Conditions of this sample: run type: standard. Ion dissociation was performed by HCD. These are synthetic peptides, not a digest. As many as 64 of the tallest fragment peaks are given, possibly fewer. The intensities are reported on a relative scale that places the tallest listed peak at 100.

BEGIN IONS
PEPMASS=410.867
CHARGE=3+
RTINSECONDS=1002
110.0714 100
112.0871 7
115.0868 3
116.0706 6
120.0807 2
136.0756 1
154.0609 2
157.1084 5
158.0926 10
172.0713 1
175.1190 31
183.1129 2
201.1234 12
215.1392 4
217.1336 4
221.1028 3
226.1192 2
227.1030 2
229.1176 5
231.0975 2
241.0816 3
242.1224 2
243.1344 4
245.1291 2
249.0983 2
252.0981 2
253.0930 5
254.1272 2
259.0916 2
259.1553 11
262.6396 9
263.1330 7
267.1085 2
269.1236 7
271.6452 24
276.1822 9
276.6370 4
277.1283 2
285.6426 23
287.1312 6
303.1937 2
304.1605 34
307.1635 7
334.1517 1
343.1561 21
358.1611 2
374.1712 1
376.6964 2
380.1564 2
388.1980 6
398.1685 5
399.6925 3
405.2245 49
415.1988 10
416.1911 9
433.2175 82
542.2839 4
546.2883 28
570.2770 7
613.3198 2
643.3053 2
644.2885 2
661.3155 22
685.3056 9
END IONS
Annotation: 110.0714 = Imm-H, 433.2175 = b3, 405.2245 = a3, 304.1605 = y2, 175.1190 = y1, 546.2883 = y4, 285.6426 = b4^2, 661.3155 = y5, 343.1561 = b5^2, 201.1234 = internal DL-CO, 158.0926 = y1-NH3, 276.1822 = a2, 416.1911 = b3-NH3, 685.3056 = b5, 112.0871 = Imm-R-NH3, 570.2770 = b4, 287.1312 = y2-NH3, 157.1084 = y1-H2O, 253.0930 = internal HD, 229.1176 = internal DL, 542.2839 = a4, 215.1392 = internal LE-CO, 243.1344 = internal LE, 276.6370 = b4-H2O^2, 241.0816 = internal EE-H2O, 267.1085 = internal EH, 358.1611 = internal DLE, 643.3053 = y5-H2O, 644.2885 = y5-NH3, 259.0916 = internal EE, 120.0807 = Imm-F, 277.1283 = b4-NH3^2, 231.0975 = internal EE-CO, 249.0983 = internal EH-H2O, 334.1517 = b5-H2O^2
Sequence: RFEHDLEER
Probability correct: 0.99
Competing matches: none
Mods: none | Molecular formula: C52H79N17O18 | Calculated mass: 1229.5789 Da | Matched intensity: 80% | Stretches of unproven order: R1-E3, L6-E7